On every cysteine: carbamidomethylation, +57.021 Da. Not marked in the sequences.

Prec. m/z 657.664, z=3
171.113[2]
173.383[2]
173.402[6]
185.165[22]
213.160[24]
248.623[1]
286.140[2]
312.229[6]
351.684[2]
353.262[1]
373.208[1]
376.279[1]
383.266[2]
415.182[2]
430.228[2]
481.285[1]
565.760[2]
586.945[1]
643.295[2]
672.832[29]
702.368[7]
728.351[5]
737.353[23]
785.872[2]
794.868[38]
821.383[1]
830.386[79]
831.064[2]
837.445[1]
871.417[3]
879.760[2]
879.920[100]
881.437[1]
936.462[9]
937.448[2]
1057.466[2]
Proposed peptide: VLVADEPTSELDAGNRER - 90%
Modifications: none | Formula: C81H135N25O32 | Monoisotopic mass: 1969.9705 Da | Share of listed intensity explained: 91% | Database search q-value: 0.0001
Assignments:
- y6, 702.37
- y6²⁺, 351.68
- y12²⁺, 672.83
- y13²⁺, 737.35
- y14²⁺, 794.87
- y15²⁺, 830.39
- y16²⁺, 879.92
- y17²⁺, 936.46
- b2, 213.16
- b3, 312.23
- b4, 383.27
- y13-H2O²⁺, 728.35
- y15-H2O²⁺, 821.38
- a2, 185.17
- int VA, 171.11
- int VAD, 286.14
- int VADE, 415.18
- int PTSELD, 643.30

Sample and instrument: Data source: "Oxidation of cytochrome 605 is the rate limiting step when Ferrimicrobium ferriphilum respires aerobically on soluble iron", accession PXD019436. The material is from Ferrimicrobium acidiphilum DSM 19497. The sample: run type: fraction series; strain: DSM 19497; material: cells; fraction: basic reverse phase fraction 04. Digestion of the proteins employed trypsin. Instrument used: Orbitrap Fusion. Fragmentation used: HCD.